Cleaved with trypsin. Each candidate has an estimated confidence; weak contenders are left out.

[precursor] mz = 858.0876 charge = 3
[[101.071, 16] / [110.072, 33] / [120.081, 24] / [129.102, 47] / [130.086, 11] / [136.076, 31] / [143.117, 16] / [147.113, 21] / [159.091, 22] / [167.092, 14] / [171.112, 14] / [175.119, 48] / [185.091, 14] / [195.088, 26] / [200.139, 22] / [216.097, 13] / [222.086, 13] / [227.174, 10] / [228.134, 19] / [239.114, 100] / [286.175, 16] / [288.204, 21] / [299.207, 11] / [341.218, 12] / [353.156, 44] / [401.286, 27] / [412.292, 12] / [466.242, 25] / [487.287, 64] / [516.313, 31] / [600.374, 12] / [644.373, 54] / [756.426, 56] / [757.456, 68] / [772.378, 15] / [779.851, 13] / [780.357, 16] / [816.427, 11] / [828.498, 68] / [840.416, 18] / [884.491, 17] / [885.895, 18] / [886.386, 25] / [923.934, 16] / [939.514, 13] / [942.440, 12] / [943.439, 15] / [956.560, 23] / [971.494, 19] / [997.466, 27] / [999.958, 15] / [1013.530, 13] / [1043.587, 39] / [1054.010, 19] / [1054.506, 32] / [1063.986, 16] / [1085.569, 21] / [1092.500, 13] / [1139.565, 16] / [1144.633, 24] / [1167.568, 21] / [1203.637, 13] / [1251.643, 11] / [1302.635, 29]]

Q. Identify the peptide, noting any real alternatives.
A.
1) THNILFSTDYETHEFHLPSGVK (prob. 0.99)

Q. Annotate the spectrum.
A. 147.113 = y1, 487.287 = y5, 600.374 = y6, 884.491 = y8, 1013.530 = y9, 1251.643 = y11, 772.378 = y13 2+, 923.934 = y16 2+, 997.466 = y17 2+, 1054.010 = y18 2+, 1167.568 = y20 2+, 239.114 = b2, 353.156 = b3, 466.242 = b4, 780.357 = b13 2+, 129.102 = y1-H2O, 130.086 = y1-NH3, 286.175 = y3-NH3, 341.218 = int NIL, 110.072 = Imm-H, 120.081 = Imm-F, 136.076 = Imm-Y, 1054.506 = y18 2+ iso1
Probably co-isolated: KAVLASMDNENM(ox)HTPDIGGQGTTSQAIQDIIR [z=4] - 175.119 = y1, 200.139 = b2, 288.204 = y2, 299.207 = b3, 401.286 = y3, 412.292 = b4, 516.313 = y4, 644.373 = y5, 757.456 = y6, 816.427 = b8, 828.498 = y7, 1043.587 = y9, 1144.633 = y10